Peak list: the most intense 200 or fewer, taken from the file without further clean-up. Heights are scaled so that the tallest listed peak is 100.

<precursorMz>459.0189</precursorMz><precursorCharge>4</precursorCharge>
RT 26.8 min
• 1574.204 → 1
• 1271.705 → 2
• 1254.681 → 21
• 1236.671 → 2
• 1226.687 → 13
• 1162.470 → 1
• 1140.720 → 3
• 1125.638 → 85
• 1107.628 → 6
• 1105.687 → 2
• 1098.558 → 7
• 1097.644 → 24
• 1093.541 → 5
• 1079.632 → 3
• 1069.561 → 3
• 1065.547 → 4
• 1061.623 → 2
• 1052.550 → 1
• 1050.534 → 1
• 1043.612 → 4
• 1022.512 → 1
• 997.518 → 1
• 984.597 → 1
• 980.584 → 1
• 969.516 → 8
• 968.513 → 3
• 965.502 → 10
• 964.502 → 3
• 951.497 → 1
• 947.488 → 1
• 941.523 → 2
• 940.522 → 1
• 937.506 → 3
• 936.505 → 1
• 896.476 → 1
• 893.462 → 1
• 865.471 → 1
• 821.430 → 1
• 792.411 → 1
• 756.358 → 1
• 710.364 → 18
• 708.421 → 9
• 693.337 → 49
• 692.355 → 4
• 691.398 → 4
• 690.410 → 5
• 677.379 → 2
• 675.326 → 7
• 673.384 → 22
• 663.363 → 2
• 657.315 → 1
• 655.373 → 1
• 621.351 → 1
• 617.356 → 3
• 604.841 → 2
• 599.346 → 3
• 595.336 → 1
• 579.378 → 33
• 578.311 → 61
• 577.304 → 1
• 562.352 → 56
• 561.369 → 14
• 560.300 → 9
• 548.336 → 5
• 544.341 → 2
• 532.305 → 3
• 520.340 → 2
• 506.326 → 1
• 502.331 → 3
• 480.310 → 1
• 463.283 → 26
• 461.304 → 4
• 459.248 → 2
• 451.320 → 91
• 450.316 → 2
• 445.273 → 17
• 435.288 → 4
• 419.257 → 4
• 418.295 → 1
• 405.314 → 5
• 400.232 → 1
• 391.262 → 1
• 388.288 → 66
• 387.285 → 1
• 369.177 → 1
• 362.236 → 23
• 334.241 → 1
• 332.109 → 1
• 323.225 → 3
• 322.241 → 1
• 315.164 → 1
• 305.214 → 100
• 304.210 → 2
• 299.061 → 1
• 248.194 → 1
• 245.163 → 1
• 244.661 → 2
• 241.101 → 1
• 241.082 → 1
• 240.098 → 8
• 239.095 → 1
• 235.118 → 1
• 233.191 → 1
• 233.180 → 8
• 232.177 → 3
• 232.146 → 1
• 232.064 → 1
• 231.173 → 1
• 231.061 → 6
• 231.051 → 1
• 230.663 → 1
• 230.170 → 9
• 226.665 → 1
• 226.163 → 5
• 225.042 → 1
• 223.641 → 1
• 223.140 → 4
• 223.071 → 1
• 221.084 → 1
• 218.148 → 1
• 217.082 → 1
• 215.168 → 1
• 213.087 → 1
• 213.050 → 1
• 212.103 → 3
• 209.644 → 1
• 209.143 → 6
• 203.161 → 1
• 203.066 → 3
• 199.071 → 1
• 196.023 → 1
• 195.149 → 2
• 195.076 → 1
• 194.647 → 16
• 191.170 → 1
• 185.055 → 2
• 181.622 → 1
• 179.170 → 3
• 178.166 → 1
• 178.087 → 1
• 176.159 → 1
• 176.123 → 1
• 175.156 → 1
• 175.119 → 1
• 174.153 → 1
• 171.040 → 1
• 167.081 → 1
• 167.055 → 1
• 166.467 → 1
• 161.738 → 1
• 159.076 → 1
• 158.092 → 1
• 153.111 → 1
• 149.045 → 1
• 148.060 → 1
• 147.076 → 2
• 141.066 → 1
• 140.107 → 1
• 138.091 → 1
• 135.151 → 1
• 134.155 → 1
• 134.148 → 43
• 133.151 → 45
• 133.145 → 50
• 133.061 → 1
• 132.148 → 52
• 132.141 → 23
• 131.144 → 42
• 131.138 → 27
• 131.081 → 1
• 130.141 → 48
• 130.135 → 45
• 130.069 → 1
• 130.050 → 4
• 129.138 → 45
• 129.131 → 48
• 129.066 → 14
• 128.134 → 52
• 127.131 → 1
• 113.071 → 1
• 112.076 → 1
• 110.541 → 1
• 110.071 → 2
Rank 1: (tmtpro)-GTDDK(tmtpro)EQK(tmtpro) - 99%
Chemical formula: C60[13C]21H136N14[15N]6O26; Error: +0.2 ppm; Intensity explained: 78%
Fragment ions: 451.320: y1; 226.163: y1²⁺; 579.378: y2; 708.421: y3; 1140.720: y4; 419.257: y5³⁺; 362.236: b1; 463.283: b2; 578.311: b3; 693.337: b4; 1125.638: b5; 1254.681: b6; 561.369: y2-H2O; 562.352: y2-NH3; 690.410: y3-H2O; 691.398: y3-NH3; 677.379: y6-NH3²⁺; 445.273: b2-H2O; 560.300: b3-H2O; 675.326: b4-H2O; 1107.628: b5-H2O; 1236.671: b6-H2O; 334.241: a1; 435.288: a2; 1097.644: a5; 1226.687: a6; 199.071: int. TD-H2O; 203.066: int. DD-CO; 217.082: int. TD; 231.061: int. DD; 332.109: int. TDD; 520.340: int. DK(tmtpro)-CO; 548.336: int. DK(tmtpro); 663.363: int. DDK(tmtpro); 792.411: int. DDK(tmtpro)E; 305.214: whole tag; 127.131: tag reporter; 128.134: tag reporter; 129.131: tag reporter; 129.138: tag reporter; 130.135: tag reporter; 130.141: tag reporter; 131.138: tag reporter; 131.144: tag reporter; 132.141: tag reporter; 132.148: tag reporter; 133.145: tag reporter; 133.151: tag reporter; 134.148: tag reporter; 134.155: tag reporter; 135.151: tag reporter; 226.665: y1²⁺ M+1; 232.064: int. DD M+1

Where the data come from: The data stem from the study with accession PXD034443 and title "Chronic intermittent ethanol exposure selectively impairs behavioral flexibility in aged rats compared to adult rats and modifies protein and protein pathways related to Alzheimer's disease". Source organism: Rattus norvegicus. Digestion was done with trypsin. Acquisition was done on Q Exactive HF.